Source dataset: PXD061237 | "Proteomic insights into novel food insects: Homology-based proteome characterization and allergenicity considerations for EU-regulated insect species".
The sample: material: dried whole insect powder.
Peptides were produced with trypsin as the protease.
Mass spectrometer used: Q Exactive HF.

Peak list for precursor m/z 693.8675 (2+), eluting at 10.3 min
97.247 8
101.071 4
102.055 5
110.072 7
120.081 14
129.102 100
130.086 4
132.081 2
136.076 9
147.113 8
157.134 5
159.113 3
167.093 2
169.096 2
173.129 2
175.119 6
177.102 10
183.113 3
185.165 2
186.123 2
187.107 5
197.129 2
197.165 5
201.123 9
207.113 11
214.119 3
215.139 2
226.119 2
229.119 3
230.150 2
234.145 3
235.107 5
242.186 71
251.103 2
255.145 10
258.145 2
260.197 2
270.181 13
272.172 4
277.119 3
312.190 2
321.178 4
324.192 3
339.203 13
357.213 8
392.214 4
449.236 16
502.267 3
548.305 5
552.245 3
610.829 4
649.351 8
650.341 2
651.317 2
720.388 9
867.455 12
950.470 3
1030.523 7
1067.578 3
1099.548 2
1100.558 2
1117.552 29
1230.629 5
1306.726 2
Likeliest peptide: (cam)-VISYFATVGASSK
Est. probability: 0.80
Also possible: none of these [0.20]
What each peak is: 147.113 y1; 234.145 y2; 321.178 y3; 392.214 y4; 449.236 y5; 548.305 y6; 649.351 y7; 720.388 y8; 867.455 y9; 1030.523 y10; 1117.552 y11; 1230.629 y12; 270.181 b2; 357.213 b3; 130.086 y1-NH3; 1099.548 y11-H2O; 339.203 b3-H2O; 502.267 b4-H2O; 129.102 a1; 242.186 a2; 173.129 IS-CO internal; 183.113 IS-H2O internal; 201.123 IS internal; 251.103 SY internal; 258.145 TVG internal; 120.081 imm F; 136.076 imm Y; 1100.558 y11-H2O 13C